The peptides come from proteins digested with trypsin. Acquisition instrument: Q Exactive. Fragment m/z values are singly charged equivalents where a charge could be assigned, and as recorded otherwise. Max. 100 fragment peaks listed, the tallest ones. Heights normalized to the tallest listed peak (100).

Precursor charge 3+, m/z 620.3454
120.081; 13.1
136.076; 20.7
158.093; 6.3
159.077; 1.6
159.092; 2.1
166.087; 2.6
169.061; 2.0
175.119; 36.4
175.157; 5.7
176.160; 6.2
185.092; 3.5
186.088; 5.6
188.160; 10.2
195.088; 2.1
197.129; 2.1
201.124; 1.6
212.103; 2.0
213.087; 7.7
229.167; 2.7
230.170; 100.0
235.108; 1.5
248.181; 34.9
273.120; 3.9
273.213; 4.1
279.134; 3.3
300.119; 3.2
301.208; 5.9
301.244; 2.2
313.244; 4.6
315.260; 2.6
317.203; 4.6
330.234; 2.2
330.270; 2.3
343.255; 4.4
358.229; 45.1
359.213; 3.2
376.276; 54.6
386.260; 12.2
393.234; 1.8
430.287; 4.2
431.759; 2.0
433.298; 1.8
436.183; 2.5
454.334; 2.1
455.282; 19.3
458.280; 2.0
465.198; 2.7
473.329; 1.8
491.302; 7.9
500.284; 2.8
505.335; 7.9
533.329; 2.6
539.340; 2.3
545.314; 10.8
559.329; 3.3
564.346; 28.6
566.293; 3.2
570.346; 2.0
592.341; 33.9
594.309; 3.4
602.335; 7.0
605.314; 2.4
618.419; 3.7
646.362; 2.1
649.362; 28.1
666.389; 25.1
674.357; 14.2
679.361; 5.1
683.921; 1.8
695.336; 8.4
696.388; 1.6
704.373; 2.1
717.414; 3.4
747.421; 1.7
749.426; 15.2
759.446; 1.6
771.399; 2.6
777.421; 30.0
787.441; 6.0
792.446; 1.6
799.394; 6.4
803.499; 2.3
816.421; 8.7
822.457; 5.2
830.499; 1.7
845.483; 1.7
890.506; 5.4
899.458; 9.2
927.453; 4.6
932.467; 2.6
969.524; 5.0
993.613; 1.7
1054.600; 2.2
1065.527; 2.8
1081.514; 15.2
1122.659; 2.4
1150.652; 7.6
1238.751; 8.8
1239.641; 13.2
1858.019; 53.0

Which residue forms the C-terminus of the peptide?
That is phenylalanine (F).

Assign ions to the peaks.
- 120.081: imm. F
- 166.087: y1
- 230.170: tag ion
- 235.108: y2-H2O
- 273.213: a1
- 300.119: internal PDS
- 301.208: b1
- 330.234: a2
- 358.229: b2
- 455.282: b3
- 465.198: y4
- 564.346: a4
- 570.346: internal K(tmt)PD
- 592.341: b4
- 618.419: internal LFK(tmt)
- 649.362: b5
- 717.414: internal FK(tmt)PD
- 749.426: a6
- 771.399: y12-NH3^2
- 777.421: b6
- 822.457: y5
- 890.506: b7
- 969.524: y6

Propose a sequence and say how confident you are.
- (tmt)-AGPHGQLFK(tmt)PDSF (firm, 99%)

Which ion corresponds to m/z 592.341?
m/z 592.341 is identified as b4, representing the first 4 residues (AGPH), charge 1+.